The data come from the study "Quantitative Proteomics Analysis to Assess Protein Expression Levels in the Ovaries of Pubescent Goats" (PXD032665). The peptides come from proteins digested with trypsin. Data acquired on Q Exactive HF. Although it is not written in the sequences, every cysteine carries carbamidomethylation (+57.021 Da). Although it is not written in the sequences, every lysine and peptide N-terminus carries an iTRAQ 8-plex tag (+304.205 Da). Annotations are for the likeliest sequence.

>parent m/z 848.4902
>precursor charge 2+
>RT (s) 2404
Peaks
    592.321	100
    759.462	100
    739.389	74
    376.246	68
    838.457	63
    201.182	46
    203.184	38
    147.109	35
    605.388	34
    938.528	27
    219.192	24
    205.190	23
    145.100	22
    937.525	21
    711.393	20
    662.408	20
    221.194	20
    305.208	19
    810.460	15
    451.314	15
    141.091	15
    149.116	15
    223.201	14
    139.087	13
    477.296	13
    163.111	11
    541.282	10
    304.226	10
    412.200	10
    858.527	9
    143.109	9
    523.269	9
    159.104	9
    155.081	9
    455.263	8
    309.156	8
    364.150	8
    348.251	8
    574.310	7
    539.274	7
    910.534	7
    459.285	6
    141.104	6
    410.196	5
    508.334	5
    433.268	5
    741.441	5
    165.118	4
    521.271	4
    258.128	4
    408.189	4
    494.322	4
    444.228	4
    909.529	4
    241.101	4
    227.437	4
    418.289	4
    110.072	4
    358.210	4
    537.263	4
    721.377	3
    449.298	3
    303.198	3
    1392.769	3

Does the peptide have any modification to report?
No.

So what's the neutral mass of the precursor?
Taking the proton mass 1.00728 off the m/z and then multiplying by 2 gives 1694.966 Da.

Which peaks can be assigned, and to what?
155.081 [internal-PG], 305.208 [whole tag], 309.156 [internal-PGPG], 348.251 [a1], 364.150 [internal-TDF], 376.246 [b1], 449.298 [a2], 451.314 [y1], 459.285 [b2-H2O], 477.296 [b2], 508.334 [y2], 574.310 [b3-H2O], 592.321 [b3], 605.388 [y3], 662.408 [y4], 711.393 [a4], 721.377 [b4-H2O], 739.389 [b4], 759.462 [y5], 810.460 [a5], 838.457 [b5], 858.527 [y6], 909.529 [a6], 937.525 [b6]

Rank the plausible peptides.
1) ATDFVVPGPGK (confidence 99%)

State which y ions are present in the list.
y1, y2, y3, y4, y5 and y6.